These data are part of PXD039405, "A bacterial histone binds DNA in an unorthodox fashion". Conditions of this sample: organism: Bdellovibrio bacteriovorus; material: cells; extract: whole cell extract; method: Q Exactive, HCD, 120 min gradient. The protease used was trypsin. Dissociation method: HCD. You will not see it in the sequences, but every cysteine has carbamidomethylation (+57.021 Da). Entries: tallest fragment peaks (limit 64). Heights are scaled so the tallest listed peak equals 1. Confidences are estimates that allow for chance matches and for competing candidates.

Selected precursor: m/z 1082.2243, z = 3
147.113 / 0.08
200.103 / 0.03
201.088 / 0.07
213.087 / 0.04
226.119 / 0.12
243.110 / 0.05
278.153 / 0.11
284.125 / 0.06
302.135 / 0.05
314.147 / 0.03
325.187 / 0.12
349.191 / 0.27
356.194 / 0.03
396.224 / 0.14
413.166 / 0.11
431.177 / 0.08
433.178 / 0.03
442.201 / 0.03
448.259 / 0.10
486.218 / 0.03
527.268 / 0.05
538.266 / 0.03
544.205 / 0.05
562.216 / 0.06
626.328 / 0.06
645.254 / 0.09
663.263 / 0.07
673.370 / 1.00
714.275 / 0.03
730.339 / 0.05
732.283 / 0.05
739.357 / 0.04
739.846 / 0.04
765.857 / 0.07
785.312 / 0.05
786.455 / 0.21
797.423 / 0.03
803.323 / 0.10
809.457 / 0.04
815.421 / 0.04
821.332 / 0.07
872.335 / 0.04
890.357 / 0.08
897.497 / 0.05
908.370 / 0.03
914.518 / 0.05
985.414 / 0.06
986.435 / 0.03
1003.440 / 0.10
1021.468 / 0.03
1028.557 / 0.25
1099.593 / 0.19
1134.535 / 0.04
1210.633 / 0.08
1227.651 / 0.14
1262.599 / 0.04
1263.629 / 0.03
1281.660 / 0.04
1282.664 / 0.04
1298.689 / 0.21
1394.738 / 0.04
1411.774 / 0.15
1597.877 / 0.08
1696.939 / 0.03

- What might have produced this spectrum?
  ETAEMTSASILQNTAVSVLAQANQLPQVAMK - 99%

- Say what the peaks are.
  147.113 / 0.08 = y1
200.103 / 0.03 = int(AQ)
201.088 / 0.07 = int(AE)
213.087 / 0.04 = b2-18
226.119 / 0.12 = int(PQ)
243.110 / 0.05 = int(QN)
278.153 / 0.11 = y2
284.125 / 0.06 = b3-18
302.135 / 0.05 = b3
314.147 / 0.03 = int(QAN)
325.187 / 0.12 = int(PQV)
349.191 / 0.27 = y3
356.194 / 0.03 = int(LQN)
396.224 / 0.14 = int(PQVA)
413.166 / 0.11 = b4-18
431.177 / 0.08 = b4
433.178 / 0.03 = int(TAEM)
442.201 / 0.03 = int(QANQ)
448.259 / 0.10 = y4
486.218 / 0.03 = unassigned
527.268 / 0.05 = int(PQVAM)
538.266 / 0.03 = unassigned
544.205 / 0.05 = b5-18
562.216 / 0.06 = b5
626.328 / 0.06 = unassigned
645.254 / 0.09 = b6-18
663.263 / 0.07 = b6
673.370 / 1.00 = y6
714.275 / 0.03 = unassigned
730.339 / 0.05 = unassigned
732.283 / 0.05 = b7-18
739.357 / 0.04 = unassigned
739.846 / 0.04 = unassigned
765.857 / 0.07 = unassigned
785.312 / 0.05 = unassigned
786.455 / 0.21 = y7
797.423 / 0.03 = unassigned
803.323 / 0.10 = b8-18
809.457 / 0.04 = unassigned
815.421 / 0.04 = unassigned
821.332 / 0.07 = b8
872.335 / 0.04 = unassigned
890.357 / 0.08 = b9-18
897.497 / 0.05 = unassigned
908.370 / 0.03 = b9
914.518 / 0.05 = y8
985.414 / 0.06 = unassigned
986.435 / 0.03 = unassigned
1003.440 / 0.10 = b10-18
1021.468 / 0.03 = unassigned
1028.557 / 0.25 = y9
1099.593 / 0.19 = y10
1134.535 / 0.04 = b11
1210.633 / 0.08 = y11-17
1227.651 / 0.14 = y11
1262.599 / 0.04 = b12
1263.629 / 0.03 = unassigned
1281.660 / 0.04 = y12-17
1282.664 / 0.04 = y12-17+i
1298.689 / 0.21 = y12
1394.738 / 0.04 = y13-17
1411.774 / 0.15 = y13
1597.877 / 0.08 = y15
1696.939 / 0.03 = y16

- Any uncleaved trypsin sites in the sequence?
  None present.

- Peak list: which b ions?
  b3, b4, b5, b6, b8, b9, b11 and b12.

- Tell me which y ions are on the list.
  y1, y2, y3, y4, y6, y7, y8, y9, y10, y11, y12, y13, y15 and y16.

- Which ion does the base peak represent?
  Identity of m/z 673.370: y6 - the last 6 residues (PQVAMK), charge 1+.